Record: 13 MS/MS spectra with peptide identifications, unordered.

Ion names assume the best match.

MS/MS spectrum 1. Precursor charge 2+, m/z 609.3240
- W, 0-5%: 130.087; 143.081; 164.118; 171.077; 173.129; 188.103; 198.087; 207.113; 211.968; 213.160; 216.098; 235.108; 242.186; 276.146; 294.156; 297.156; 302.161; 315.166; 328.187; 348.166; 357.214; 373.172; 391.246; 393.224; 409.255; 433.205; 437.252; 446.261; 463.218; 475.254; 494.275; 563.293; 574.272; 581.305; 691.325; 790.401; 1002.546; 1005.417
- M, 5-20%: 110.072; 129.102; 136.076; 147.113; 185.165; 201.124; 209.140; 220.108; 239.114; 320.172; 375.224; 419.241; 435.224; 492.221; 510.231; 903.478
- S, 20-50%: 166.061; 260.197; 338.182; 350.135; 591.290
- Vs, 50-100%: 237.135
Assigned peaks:
- y1 +K, 147.113
- y5, 475.254
- y7 +TD, 691.325
- y8 +V, 790.401
- y9 +L, 903.478
- y10 +V, 1002.546
- b2 +NT, 216.098
- b3 +V, 315.166
- y1-H2O, 129.102
- y1-NH3, 130.087
- y2-NH3, 201.124
- b2-H2O, 198.087
- b3-H2O, 297.156
- a2, 188.103
Likeliest peptide: NTVLVTDEGAAK
Confidence in the match: probable

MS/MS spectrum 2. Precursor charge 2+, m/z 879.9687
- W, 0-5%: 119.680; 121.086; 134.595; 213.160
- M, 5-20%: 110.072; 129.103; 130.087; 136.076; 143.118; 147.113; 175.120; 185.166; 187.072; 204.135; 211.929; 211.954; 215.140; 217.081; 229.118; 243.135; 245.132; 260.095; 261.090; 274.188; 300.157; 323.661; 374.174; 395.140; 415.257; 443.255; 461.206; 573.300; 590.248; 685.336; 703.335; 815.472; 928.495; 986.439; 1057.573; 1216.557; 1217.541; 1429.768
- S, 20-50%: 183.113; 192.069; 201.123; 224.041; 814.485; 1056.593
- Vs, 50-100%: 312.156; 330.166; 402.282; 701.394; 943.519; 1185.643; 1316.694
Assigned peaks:
- y1 +K, 147.113
- y3 +VR, 402.282
- y6 +PSD, 701.394
- y7 +L, 814.485
- y8 +E, 943.519
- y9 +I, 1056.593
- y10 +E, 1185.643
- y11 +M, 1316.694
- y12 +I, 1429.768
- b2 +IS, 201.123
- b3 +E, 330.166
- b4 +I, 443.255
- b6 +ME, 703.335
- y1-H2O, 129.103
- y1-NH3, 130.087
- b2-H2O, 183.113
- b3-H2O, 312.156
- a4, 415.257
- int EI-CO, 215.140
- int SE, 217.081
- int EI, 243.135
- int IM, 245.132
- int ME, 261.090
- int EIM, 374.174
- int SEIM, 461.206
Likeliest peptide: ISEIMEIELPSDVRK
Confidence in the match: confident

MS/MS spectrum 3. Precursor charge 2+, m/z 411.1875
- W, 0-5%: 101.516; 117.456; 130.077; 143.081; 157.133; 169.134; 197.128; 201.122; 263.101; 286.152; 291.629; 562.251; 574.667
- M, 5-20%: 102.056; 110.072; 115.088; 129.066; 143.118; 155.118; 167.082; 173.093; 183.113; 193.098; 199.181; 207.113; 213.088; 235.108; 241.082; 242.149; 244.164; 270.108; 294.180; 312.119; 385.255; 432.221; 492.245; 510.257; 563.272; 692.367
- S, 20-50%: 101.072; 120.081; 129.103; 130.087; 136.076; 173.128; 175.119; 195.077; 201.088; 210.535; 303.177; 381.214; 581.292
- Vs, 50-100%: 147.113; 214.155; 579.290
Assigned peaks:
- y1 +K, 147.113
- y2 +F, 294.180
- y3 +S, 381.214
- y4 +E, 510.257
- y5 +A, 581.292
- b2 +[-17.0265]-QE, 241.082
- b3 +A, 312.119
- y1-H2O, 129.103
- y1-NH3, 130.087
- y4-H2O, 492.245
- a2, 213.088
- imm. Q, 101.072
- imm. E, 102.056
- imm. F, 120.081
Likeliest peptide: [-17.0265]-QEAESFK
Confidence in the match: confident

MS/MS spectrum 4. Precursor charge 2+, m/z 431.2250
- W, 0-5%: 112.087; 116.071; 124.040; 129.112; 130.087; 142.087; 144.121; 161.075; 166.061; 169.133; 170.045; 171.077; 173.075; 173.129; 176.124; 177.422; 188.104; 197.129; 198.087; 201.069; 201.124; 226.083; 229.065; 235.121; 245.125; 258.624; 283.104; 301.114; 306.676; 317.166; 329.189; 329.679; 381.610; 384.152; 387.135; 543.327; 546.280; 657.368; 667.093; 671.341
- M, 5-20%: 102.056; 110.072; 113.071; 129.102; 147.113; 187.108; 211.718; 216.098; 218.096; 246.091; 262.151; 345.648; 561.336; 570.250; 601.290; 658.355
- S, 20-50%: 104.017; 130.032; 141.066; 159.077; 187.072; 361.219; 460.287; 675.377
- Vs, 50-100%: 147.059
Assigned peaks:
- y2 +SR, 262.151
- y3 +V, 361.219
- y4 +V, 460.287
- y5 +T, 561.336
- y6 +N, 675.377
- b2 +GE, 187.072
- b3 +N, 301.114
- y2-NH3, 245.125
- y5-H2O, 543.327
- y6-H2O, 657.368
- y6-NH3, 658.355
- y6-H2O 2+, 329.189
- y6-NH3 2+, 329.679
- b3-H2O, 283.104
- b4-H2O, 384.152
- a2, 159.077
- imm. E, 102.056
- imm. R-NH3, 112.087
- imm. R, 129.112
Likeliest peptide: GENTVVSR
Confidence in the match: confident

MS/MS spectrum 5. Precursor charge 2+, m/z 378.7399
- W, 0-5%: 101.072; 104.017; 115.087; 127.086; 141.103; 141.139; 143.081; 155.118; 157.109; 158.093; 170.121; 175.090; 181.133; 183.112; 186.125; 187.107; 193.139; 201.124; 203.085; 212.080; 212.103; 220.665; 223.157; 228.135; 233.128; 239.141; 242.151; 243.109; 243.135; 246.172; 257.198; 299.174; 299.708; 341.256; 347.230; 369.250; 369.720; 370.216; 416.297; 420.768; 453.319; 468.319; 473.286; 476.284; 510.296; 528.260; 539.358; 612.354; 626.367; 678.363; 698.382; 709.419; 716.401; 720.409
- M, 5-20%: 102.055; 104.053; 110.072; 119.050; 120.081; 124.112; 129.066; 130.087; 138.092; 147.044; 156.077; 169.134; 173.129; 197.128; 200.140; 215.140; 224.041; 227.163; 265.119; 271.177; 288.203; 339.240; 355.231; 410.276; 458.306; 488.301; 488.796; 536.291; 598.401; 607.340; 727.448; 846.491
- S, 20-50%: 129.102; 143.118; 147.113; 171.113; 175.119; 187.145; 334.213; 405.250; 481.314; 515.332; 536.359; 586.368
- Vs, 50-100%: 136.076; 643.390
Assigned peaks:
- y1 +R, 175.119
- y2 +I, 288.203
- y4 +GL, 458.306
- y5 +G, 515.332
- y6 +A, 586.368
- y7 +G, 643.390
- b2 +LG, 171.113
- b3 +A, 242.151
- b4 +G, 299.174
- y1-H2O, 157.109
- y1-NH3, 158.093
- y2-NH3, 271.177
- y7-NH3, 626.367
- a2, 143.118
- int GGL, 228.135
- int GAGG, 243.109
Likeliest peptide: LGAGGLIR
Confidence in the match: confident

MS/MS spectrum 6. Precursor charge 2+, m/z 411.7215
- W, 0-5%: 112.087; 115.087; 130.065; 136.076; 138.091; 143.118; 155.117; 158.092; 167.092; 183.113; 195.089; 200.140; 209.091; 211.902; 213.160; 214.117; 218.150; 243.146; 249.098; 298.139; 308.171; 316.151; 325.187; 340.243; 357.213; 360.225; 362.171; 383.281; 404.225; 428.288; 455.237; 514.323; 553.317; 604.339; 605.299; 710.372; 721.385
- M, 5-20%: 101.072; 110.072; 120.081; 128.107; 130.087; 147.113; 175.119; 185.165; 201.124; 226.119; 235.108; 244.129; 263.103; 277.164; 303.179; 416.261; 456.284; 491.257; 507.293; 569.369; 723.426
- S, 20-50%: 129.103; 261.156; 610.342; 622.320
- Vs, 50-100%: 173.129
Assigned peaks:
- y1 +K, 147.113
- y2 +N, 261.156
- y3 +V, 360.225
- y4 +F, 507.293
- y5 +D, 622.320
- y6 +V, 721.385
- b2 +TV, 201.124
- b3 +D, 316.151
- y1-H2O, 129.103
- y1-NH3, 130.087
- y2-H2O, 243.146
- y2-NH3, 244.129
- y5-NH3, 605.299
- b2-H2O, 183.113
- b3-H2O, 298.139
- a2, 173.129
- int VN, 214.117
- int DF-CO, 235.108
- int DF, 263.103
- int VDF, 362.171
- imm. F, 120.081
Likeliest peptide: TVDFVNK
Confidence in the match: confident

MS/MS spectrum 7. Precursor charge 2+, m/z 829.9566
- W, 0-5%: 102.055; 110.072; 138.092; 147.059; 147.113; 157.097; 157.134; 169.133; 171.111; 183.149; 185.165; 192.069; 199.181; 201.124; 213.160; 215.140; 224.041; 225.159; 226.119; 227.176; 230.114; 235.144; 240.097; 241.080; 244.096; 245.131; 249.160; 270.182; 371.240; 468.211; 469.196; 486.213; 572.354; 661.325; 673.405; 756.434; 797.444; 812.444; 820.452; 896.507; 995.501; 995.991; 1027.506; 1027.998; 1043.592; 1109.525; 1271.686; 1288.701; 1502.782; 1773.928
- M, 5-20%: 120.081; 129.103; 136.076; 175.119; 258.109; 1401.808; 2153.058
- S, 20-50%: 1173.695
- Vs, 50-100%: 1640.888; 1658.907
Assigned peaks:
- y1 +R, 175.119
- y3 +PV, 371.240
- y9, 1173.695
- y11 +LD, 1401.808
- b2 +QE, 258.109
- y6-NH3, 797.444
- y7-NH3, 896.507
- y8-NH3, 1043.592
- y10-NH3, 1271.686
- b2-H2O, 240.097
- b2-NH3, 241.080
- b4-H2O, 468.211
- b4-NH3, 469.196
- a2, 230.114
- precursor, 1658.907
- imm. E, 102.055
- imm. F, 120.081
Likeliest peptide: QELDLFVC[+71.0371]LRPVR
Confidence in the match: probable

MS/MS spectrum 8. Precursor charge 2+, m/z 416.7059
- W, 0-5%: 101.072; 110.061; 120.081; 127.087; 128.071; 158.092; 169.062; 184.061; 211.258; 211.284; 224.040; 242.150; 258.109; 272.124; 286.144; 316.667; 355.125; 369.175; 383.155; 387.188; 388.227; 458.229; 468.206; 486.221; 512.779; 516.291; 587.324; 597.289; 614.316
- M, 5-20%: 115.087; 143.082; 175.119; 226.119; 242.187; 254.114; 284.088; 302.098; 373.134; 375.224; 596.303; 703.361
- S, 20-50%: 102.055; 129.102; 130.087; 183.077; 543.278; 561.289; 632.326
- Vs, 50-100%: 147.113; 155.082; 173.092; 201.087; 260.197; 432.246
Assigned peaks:
- y1 +K, 147.113
- y2 +L, 260.197
- y3 +D, 375.224
- y4 +G, 432.246
- y5 +E, 561.289
- y6 +A, 632.326
- y6 2+, 316.667
- y7 +A, 703.361
- b2 +EA, 201.087
- b3 +A, 272.124
- y1-H2O, 129.102
- y1-NH3, 130.087
- y2-H2O, 242.187
- y5-H2O, 543.278
- y6-H2O, 614.316
- b2-H2O, 183.077
- b3-H2O, 254.114
- b4-H2O, 383.155
- a1, 102.055
- a2, 173.092
- int AA-CO, 115.087
- int AA, 143.082
- int AEG, 258.109
- int EGD-H2O, 284.088
- int EGD, 302.098
- int AEGD, 373.134
Likeliest peptide: EAAEGDLK
Confidence in the match: confident

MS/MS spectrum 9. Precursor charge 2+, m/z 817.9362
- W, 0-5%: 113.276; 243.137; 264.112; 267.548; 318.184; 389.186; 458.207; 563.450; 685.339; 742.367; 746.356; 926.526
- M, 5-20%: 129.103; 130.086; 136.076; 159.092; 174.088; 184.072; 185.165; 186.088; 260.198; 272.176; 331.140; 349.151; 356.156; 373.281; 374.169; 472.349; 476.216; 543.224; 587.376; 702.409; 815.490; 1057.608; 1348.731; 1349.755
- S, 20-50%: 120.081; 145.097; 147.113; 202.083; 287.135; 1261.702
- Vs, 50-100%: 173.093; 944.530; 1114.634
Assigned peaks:
- y1 +K, 147.113
- y2 +L, 260.198
- y3 +L, 373.281
- y4 +V, 472.349
- y5 +D, 587.376
- y6 +D, 702.409
- y7 +I, 815.490
- y8 +E, 944.530
- y9 +I, 1057.608
- y10 +G, 1114.634
- y11 +F, 1261.702
- y12 +S, 1348.731
- b2 +TA, 173.093
- b3 +N, 287.135
- b4 +S, 374.169
- y1-H2O, 129.103
- y1-NH3, 130.086
- y8-H2O, 926.526
- b4-H2O, 356.156
- a2, 145.097
- int NS-CO, 174.088
- int NS-H2O, 184.072
- int AN, 186.088
- int NS, 202.083
- int FGI, 318.184
- int NSF-H2O, 331.140
- int NSF, 349.151
- imm. F, 120.081
Likeliest peptide: TANSFGIEIDDVLLK
Confidence in the match: confident

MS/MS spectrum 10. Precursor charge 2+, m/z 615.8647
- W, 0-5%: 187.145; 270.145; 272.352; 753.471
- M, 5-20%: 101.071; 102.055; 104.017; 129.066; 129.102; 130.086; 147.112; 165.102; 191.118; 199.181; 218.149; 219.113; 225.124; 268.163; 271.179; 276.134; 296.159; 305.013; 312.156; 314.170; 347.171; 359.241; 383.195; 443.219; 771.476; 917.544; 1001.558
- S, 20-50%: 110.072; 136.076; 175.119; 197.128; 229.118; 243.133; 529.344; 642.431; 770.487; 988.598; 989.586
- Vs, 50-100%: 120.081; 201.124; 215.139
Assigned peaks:
- y1 +R, 175.119
- y3 +AL, 359.241
- y5 +GL, 529.344
- y6 +I, 642.431
- y7 +Q, 770.487
- y8 +F, 917.544
- y9 +A, 988.598
- b2 +EI, 243.133
- b3 +A, 314.170
- y2-NH3, 271.179
- y7-NH3, 753.471
- b2-H2O, 225.124
- b3-H2O, 296.159
- a1, 102.055
- a2, 215.139
- int AF-CO, 191.118
- int AF, 219.113
- int FQ, 276.134
- int AFQ, 347.171
- imm. Q, 101.071
- imm. F, 120.081
Likeliest peptide: EIAFQIGLALR
Confidence in the match: confident

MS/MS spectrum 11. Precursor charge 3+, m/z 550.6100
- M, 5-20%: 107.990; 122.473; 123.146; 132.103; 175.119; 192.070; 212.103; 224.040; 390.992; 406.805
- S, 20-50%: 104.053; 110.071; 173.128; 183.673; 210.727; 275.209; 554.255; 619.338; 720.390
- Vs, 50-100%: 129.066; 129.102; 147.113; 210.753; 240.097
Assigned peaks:
- y1 +K, 147.113
- y2 +K, 275.209
- y5 +NTE, 619.338
- y6 +T, 720.390
- y1-H2O, 129.102
- b2-NH3, 240.097
- b5-H2O, 554.255
- imm. M, 104.053
Likeliest peptide: QQSLDMNLTNTEKK
Confidence in the match: probable

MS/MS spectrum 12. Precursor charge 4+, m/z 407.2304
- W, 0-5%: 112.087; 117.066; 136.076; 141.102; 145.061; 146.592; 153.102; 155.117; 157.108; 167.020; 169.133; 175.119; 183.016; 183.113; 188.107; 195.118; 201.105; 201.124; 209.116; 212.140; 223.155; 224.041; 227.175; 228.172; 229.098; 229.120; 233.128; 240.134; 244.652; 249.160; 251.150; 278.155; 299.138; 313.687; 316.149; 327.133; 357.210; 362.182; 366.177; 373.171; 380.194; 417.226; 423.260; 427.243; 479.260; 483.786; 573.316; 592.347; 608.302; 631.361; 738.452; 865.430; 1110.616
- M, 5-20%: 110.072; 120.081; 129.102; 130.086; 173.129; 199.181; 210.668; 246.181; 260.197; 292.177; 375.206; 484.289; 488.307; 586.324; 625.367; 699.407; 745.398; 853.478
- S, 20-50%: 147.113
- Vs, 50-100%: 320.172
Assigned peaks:
- y1 +K, 147.113
- y2 +V, 246.181
- y4 +LE, 488.307
- y5 +H, 625.367
- y6 +L, 738.452
- y7 +D, 853.478
- y7 2+, 427.243
- y8 2+ +I, 483.786
- y10 +GS, 1110.616
- b2 +RY, 320.172
- b3 +P, 417.226
- b3 2+, 209.116
- b5 +VG, 573.316
- y1-H2O, 129.102
- y1-NH3, 130.086
- y2-H2O, 228.172
- y3-H2O, 357.210
- b5-H2O 2+, 278.155
- a2, 292.177
- int GS-CO, 117.066
- int GS, 145.061
- int SI-CO, 173.129
- int SI-H2O, 183.113
- int SI, 201.124
- int LH-CO, 223.155
- int ID, 229.120
- int LH, 251.150
- int SID, 316.149
- int HLE-H2O, 362.182
- int DLH, 366.177
- int GSID, 373.171
- int HLE, 380.194
- int IDLH, 479.260
- imm. H, 110.072
- imm. R-NH3, 112.087
- imm. Y, 136.076
Likeliest peptide: RYPVGSIDLHLEVK
Confidence in the match: confident

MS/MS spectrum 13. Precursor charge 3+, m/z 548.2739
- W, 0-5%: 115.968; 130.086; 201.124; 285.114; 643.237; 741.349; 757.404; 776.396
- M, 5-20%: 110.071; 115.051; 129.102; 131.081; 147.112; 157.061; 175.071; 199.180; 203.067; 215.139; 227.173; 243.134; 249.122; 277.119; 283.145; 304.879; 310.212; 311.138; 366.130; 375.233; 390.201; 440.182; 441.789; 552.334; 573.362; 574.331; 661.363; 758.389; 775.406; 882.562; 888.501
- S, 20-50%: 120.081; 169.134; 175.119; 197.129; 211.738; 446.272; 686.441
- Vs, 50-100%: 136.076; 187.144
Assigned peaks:
- y1 +R, 175.119
- y3 +SI, 375.233
- y4 +A, 446.272
- y5 +Q, 574.331
- y6 +S, 661.363
- y7 +N, 775.406
- b2 +SD, 203.067
- b3 +Y, 366.130
- a2, 175.071
- int LL-CO, 199.180
- int SI, 201.124
- int EL-CO, 215.139
- int LL, 227.173
- int EL, 243.134
- int FE-CO, 249.122
- int FE, 277.119
- int YF-CO, 283.145
- int YF, 311.138
- int FEL, 390.201
- int YFE, 440.182
- imm. F, 120.081
- imm. Y, 136.076
Likeliest peptide: SDYFELLNSQASIR
Confidence in the match: confident

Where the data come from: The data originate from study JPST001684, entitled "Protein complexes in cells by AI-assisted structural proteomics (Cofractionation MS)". The sample under study is from Bacillus subtilis subsp. subtilis str. 168. Peptides were generated by digestion with trypsin. Which instrument? Q Exactive.